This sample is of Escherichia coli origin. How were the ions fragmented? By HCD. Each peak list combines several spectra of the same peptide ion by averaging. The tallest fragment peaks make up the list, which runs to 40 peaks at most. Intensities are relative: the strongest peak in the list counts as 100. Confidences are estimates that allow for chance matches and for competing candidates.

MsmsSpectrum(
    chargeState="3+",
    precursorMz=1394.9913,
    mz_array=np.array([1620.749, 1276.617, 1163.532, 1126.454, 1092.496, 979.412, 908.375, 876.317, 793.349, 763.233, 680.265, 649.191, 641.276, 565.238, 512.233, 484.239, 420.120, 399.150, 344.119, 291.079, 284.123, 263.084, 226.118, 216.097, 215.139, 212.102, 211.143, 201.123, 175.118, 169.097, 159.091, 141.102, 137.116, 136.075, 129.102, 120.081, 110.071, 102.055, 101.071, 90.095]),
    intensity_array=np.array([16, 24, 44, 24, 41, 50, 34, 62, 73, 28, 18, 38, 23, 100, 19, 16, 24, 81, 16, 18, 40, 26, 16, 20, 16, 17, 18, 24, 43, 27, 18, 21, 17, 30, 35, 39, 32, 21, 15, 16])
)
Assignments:
| m/z | ion |
|---|---|
| 565.238 | y4 |
| 399.150 | int PADD |
| 793.349 | y6 |
| 876.317 | b7 |
| 979.412 | y8 |
| 1163.532 | y10 |
| 175.118 | y1 |
| 1092.496 | y9 |
| 284.123 | int PAD |
| 120.081 | immonium F |
| 649.191 | b5 |
| 908.375 | y7 |
| 110.071 | immonium H |
| 763.233 | b6 |
| 169.097 | int PA |
| 263.084 | a2 |
| 1276.617 | y11 |
| 420.120 | b3 |
| 1126.454 | b9 |
| 641.276 | int PADDIE |
| 141.102 | int PA-CO |
| 102.055 | immonium E |
| 216.097 | int NT |
| 512.233 | int PADDI |
| 680.265 | y5 |
| 291.079 | b2 |
| 212.102 | int NP |
| 344.119 | int NDN |
| 1620.749 | y14 |
Leading candidate: C[Pyro-carbamidomethyl]FENDNIIHVSGKVNPADDIEVINTELALADLDTC[Carbamidomethyl]ER
Match probability: 0.90
Modified residues: cyclised carbamidomethylation on C1 and carbamidomethylation on C35; Matched intensity: 82%; Bond coverage: 16 of 36; Protein's organism: Escherichia coli